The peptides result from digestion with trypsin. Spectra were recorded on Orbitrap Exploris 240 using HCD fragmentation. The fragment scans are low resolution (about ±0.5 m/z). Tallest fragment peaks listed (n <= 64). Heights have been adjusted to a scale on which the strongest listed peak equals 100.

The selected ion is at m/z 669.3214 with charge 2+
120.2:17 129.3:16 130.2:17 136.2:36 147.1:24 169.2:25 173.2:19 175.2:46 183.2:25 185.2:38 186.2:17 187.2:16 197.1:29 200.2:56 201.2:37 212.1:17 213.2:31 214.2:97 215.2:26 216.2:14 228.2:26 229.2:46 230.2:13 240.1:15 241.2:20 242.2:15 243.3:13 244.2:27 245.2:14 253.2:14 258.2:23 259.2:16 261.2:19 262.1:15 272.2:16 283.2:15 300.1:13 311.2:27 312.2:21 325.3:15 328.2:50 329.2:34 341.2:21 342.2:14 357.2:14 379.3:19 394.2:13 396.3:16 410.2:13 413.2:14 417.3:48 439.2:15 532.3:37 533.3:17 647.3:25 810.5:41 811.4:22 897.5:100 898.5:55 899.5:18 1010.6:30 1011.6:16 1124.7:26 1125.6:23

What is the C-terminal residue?
R, that is, arginine.

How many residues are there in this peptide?
Residues: 11.

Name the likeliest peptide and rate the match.
VNNLSYDDLER
ID confidence: 99%
Could also be: -

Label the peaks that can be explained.
| m/z | ion |
|---|---|
| 136.2 | immonium Y |
| 175.2 | y1 |
| 197.1 | b2-NH3 |
| 214.2 | b2 |
| 311.2 | b3-NH3 |
| 328.2 | b3 |
| 417.3 | y3 |
| 532.3 | y4 |
| 533.3 | y4 isotope |
| 647.3 | y5 |
| 810.5 | y6 |
| 811.4 | y6 isotope |
| 897.5 | y7 |
| 898.5 | y7 isotope |
| 1010.6 | y8 |
| 1011.6 | y8 isotope |
| 1124.7 | y9 |
| 1125.6 | y9 isotope |

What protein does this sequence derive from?
Ubiquitin-like protein 4A (551718, A0A7M7R9W6), residues 127 to 137.